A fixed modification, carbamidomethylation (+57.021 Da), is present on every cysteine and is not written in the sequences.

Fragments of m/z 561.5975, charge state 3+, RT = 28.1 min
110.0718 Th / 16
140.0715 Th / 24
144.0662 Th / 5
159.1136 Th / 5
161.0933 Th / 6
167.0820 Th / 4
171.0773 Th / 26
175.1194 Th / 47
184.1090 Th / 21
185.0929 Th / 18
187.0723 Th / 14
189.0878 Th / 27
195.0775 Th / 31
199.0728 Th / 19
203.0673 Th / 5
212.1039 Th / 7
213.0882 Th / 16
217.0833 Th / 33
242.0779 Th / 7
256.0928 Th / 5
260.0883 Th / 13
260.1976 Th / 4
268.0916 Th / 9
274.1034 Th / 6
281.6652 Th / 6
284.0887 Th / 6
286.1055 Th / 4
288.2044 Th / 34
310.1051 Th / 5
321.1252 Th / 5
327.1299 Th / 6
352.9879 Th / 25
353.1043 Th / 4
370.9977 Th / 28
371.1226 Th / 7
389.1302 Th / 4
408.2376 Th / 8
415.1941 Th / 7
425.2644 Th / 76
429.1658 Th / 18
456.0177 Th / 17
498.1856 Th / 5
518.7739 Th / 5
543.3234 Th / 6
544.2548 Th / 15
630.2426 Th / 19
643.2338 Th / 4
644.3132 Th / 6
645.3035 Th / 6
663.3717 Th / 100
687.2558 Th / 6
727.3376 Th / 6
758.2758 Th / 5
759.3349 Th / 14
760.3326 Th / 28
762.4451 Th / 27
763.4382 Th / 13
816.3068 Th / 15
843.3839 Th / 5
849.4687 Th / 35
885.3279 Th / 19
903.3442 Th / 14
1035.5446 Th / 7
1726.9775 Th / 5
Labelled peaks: H immonium (110.0718), int TS-CO (161.0933), int TS-H2O (171.0773), y1 (175.1194), int GE (187.0723), int TS (189.0878), int TD-H2O (199.0728), int SD (203.0673), b2-H2O (212.1039), b2-NH3 (213.0882), int TD (217.0833), int SDG-H2O (242.0779), int GES-H2O (256.0928), int SDG (260.0883), int GES (274.1034), y4^2 (281.6652), y2 (288.2044), b3-H2O (327.1299), int SDGE (389.1302), y3-NH3 (408.2376), y3 (425.2644), b4-NH3 (429.1658), b6-H2O (630.2426), y5 (663.3717), b7-H2O (687.2558), y13^2 (727.3376), y6 (762.4451), b8-H2O (816.3068), y7 (849.4687), b9-H2O (903.3442), y9 (1035.5446)
Putative IDs:
  QTDTSDGESVTHHIR [firm]
Precursor mass error: +3.0 ppm | Bonds covered: 9 of 14 | Precursor neutral mass: 1681.771 Da

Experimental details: The sample was taken from Homo sapiens. Tandem mass spectra were obtained by HCD.